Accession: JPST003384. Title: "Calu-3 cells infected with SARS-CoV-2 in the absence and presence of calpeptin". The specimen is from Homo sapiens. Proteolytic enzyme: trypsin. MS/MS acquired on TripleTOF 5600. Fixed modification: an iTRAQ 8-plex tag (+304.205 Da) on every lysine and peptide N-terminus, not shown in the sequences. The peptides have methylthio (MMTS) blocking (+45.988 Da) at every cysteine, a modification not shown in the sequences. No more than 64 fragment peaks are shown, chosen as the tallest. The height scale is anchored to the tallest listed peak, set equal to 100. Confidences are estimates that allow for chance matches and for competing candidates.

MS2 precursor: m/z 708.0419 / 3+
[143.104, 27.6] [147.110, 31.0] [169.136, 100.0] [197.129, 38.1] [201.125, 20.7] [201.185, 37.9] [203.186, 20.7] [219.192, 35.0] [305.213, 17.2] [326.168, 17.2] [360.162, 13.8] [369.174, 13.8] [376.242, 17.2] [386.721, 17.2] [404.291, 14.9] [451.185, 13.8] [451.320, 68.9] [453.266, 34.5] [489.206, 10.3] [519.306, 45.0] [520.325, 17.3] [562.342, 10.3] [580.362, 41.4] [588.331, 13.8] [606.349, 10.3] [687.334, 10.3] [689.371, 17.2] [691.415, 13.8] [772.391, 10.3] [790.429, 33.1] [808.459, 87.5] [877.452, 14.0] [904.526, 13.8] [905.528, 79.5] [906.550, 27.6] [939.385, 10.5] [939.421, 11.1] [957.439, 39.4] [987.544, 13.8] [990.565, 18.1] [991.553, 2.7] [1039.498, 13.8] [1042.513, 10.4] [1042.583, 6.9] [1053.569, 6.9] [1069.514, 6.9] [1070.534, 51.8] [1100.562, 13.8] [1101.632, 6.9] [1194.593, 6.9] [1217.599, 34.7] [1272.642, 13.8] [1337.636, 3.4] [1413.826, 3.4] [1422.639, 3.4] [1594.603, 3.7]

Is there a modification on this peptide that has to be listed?
No modifications to list.

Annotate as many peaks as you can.
169.136 (int PV-CO), 808.459 (y4), 905.528 (y5), 451.320 (y1), 1070.534 (b7), 519.306 (b2), 580.362 (y2), 957.439 (b6), 197.129 (int PV), 1217.599 (b8), 453.266 (y5++), 790.429 (b5-H2O), 305.213 (cleaved tag), 689.371 (b4-H2O), 588.331 (b3-H2O), 939.421 (b6-H2O), 562.342 (y2-H2O), 606.349 (b3)

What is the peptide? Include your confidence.
VDSTTCLFPVEEK (99%)

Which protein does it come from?
Glutamine--fructose-6-phosphate aminotransferase [isomerizing] 1 (GFPT1, Q06210), residues 259 to 271.